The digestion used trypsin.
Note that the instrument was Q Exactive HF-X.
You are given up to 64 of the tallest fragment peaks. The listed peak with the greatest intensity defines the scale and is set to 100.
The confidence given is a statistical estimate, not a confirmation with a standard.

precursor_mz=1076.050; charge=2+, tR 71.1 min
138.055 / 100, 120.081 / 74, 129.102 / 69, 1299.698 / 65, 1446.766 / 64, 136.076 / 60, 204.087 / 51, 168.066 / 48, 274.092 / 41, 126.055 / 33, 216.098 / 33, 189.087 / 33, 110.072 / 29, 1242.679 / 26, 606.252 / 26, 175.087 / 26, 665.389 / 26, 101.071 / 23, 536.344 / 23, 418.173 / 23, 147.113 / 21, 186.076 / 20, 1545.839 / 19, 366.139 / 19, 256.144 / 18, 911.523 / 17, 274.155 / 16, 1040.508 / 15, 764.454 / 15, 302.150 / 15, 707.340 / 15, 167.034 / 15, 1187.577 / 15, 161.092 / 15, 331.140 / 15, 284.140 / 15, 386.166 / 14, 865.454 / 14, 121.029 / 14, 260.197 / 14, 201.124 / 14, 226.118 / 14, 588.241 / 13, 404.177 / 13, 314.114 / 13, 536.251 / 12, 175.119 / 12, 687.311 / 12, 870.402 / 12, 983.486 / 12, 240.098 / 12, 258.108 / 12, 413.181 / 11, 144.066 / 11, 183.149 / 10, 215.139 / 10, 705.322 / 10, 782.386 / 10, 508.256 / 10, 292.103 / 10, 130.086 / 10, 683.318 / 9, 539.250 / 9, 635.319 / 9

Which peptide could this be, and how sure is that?
TSSQW(+15.99)VFGPAYFVEYLIK (90%)

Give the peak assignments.
* 101.071 = imm. Q
* 120.081 = imm. F
* 129.102 = y1-H2O
* 130.086 = y1-NH3
* 136.076 = imm. Y
* 147.113 = y1
* 161.092 = a2
* 189.087 = b2
* 216.098 = internal-SQ
* 226.118 = internal-GPA
* 258.108 = b3-H2O
* 260.197 = y2
* 274.155 = internal-W(+15.99)V-CO
* 302.150 = internal-W(+15.99)V
* 331.140 = internal-QW(+15.99)
* 386.166 = b4-H2O
* 404.177 = b4
* 418.173 = internal-SQW(+15.99)
* 536.344 = y4
* 539.250 = internal-YFVE
* 588.241 = b5-H2O
* 606.252 = b5
* 665.389 = y5
* 687.311 = b6-H2O
* 705.322 = b6
* 707.340 = internal-PAYFVE
* 764.454 = y6
* 865.454 = y14-H2O(2+)
* 911.523 = y7
* 1242.679 = y10
* 1299.698 = y11
* 1446.766 = y12
* 1545.839 = y13

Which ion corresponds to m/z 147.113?
The ion at m/z 147.113 is y1, corresponding to the last residue (K), charge 1+.

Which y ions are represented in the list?
y1, y2, y4, y5, y6, y7, y10, y11, y12 and y13.

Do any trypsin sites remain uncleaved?
No missed cleavages.